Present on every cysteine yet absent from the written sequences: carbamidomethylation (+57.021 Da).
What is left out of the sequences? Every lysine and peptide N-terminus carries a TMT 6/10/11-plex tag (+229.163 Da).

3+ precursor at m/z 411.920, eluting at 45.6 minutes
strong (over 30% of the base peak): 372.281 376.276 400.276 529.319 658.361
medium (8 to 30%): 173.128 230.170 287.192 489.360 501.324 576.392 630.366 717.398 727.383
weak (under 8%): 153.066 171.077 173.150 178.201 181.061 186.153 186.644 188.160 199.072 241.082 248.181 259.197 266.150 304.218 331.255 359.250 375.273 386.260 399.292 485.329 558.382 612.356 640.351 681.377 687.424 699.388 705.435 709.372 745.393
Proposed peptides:
1. GIEESLK | 99%
Modifications: only the fixed ones | Share of listed intensity explained: 90% | From protein: Hydroxyacyl-coenzyme A dehydrogenase, mitochondrial (Hadh, Q61425) | Order taken from the database: none
Explained peaks: 230.17 whole tag, 259.20 a1, 287.19 b1, 359.25 y1-NH3, 372.28 a2, 376.28 y1, 400.28 b2, 489.36 y2, 501.32 a3, 529.32 b3, 558.38 y3-H2O, 576.39 y3, 630.37 a4, 640.35 b4-H2O, 658.36 b4, 687.42 y4-H2O, 705.44 y4, 717.40 a5, 727.38 b5-H2O, 745.39 b5

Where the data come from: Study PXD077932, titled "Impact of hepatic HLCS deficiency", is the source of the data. Sample source (organism): Mus musculus. Sample details: run type: fraction series; material: liver; genotype: Hlcs floxed; time: 24 h fasted; tmt mix: eGFP-injected control and iCre-injected Hlcs liver knockout; fraction: 13. The protein sample was treated with trypsin for digestion. Acquisition: HCD on Orbitrap Fusion Lumos.